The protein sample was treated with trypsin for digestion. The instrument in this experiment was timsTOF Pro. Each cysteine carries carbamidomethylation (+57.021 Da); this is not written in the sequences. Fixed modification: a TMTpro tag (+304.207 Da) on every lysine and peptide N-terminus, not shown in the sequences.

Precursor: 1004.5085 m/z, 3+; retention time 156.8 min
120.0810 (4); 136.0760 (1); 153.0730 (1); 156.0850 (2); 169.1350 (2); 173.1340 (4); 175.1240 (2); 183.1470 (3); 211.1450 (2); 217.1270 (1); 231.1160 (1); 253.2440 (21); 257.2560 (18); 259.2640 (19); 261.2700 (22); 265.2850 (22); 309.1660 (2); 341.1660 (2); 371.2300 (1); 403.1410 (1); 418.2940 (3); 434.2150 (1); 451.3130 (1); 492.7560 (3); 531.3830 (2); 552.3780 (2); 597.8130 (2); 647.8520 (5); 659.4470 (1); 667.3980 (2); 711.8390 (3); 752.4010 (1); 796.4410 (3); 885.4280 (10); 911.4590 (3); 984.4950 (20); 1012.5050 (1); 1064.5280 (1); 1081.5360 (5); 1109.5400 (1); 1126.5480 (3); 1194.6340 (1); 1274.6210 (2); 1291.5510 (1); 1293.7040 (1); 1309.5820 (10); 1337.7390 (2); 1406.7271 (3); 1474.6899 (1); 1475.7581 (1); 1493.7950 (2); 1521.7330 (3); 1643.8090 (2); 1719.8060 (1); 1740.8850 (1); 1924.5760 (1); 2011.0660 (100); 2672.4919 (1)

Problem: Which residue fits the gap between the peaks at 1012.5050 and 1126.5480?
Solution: The gap equals 114.0430 and corresponds to asparagine (N), which has a residue mass of 114.0429.

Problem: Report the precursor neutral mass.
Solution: 3010.504 Da, obtained as 3 × (m/z − 1.00728).

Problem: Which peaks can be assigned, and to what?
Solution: y1 +K = 451.3130, y2 +T = 552.3780, y3 +D = 667.3980, y4 +E = 796.4410, y5 +D = 911.4590, y6 +T = 1012.5050, y7 +N = 1126.5480, y10 +NSF = 1474.6899, b5 = 885.4280, b6 +V = 984.4950, b7 +P = 1081.5360, b8 +L = 1194.6340, b9 +V = 1293.7040, y7-NH3 = 1109.5400, b4-H2O = 752.4010, b7-NH3 = 1064.5280, imm. F = 120.0810, imm. Y = 136.0760

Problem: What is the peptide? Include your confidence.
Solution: SYNTDVPLVLMNSFNTDEDTK
Conf.: 99%
Close rivals: none in contention

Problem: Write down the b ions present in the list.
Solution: b5, b6, b7, b8 and b9.

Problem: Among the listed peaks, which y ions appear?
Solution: y1, y2, y3, y4, y5, y6, y7 and y10.